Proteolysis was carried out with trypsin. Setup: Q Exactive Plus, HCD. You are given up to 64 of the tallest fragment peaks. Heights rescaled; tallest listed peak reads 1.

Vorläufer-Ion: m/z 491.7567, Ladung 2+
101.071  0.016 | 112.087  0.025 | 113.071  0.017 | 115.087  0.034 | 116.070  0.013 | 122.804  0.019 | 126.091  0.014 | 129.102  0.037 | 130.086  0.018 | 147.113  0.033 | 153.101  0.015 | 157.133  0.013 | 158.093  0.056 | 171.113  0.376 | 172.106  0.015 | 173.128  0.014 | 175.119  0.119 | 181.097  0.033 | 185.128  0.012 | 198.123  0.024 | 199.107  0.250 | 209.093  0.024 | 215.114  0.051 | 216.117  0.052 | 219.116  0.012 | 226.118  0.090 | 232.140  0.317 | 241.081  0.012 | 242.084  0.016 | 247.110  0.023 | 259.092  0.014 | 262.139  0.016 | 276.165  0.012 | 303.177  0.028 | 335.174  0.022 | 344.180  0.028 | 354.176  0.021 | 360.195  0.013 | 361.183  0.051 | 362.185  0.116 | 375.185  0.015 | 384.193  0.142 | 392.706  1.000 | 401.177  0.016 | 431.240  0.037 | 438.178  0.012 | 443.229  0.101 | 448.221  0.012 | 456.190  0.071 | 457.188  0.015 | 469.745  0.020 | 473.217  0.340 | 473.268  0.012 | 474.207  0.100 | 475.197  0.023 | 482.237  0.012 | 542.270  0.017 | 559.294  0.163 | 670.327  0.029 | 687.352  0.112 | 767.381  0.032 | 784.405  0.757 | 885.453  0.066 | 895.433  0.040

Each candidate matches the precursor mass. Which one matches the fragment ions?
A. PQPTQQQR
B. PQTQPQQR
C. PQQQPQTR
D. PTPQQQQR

Answer: D
Matching b and y ions: 7 for A, 6 for B, 7 for C and 11 for D.

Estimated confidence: confident, 99%
Explained peaks: 101.071 -> imm Q, 112.087 -> imm R-17, 158.093 -> y1-17, 171.113 -> a2, 175.119 -> y1, 181.097 -> b2-18, 198.123 -> internal PQ-28, 199.107 -> b2, 226.118 -> internal PQ, 303.177 -> y2, 344.180 -> y5(2+), 354.176 -> internal PQQ, 384.193 -> y6-17(2+), 392.706 -> y6(2+), 431.240 -> y3, 443.229 -> y7(2+), 482.237 -> internal PQQQ, 542.270 -> y4-17, 559.294 -> y4, 670.327 -> y5-17, 687.352 -> y5, 767.381 -> y6-17, 784.405 -> y6, 885.453 -> y7